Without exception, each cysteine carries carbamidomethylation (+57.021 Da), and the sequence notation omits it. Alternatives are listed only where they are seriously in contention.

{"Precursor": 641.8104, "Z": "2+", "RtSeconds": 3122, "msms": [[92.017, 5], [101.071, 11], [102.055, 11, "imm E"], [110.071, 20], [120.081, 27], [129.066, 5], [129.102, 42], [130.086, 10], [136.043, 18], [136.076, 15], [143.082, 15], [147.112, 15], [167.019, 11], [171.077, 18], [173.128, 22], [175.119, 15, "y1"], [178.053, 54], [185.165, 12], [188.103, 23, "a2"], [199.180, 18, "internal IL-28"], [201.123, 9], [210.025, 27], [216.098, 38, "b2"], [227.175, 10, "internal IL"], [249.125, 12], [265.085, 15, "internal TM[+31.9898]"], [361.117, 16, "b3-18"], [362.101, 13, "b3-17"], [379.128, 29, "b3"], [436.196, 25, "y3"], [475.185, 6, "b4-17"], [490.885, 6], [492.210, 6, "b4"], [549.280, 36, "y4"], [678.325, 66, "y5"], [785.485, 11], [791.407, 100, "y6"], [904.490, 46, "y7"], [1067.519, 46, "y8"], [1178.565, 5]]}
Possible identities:
- NTM[+31.9898]ILEICTR | fairly confident, 90%
Molecular formula: C51H91N15O19S2; Calculated monoisotopic mass: 1281.6057 Da; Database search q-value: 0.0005; Taxon: Homo sapiens; Precursor neutral mass: 1281.606 Da

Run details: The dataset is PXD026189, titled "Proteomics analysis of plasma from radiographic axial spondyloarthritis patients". This sample is of Homo sapiens origin. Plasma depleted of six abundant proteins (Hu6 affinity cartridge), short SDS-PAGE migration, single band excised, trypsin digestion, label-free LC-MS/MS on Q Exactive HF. Sample conditions: material: depleted plasma; time: baseline; treatment: none (pre-treatment); clinical group: axial spondyloarthritis, responder. The sample was digested using trypsin. The measurements were made on Q Exactive HF.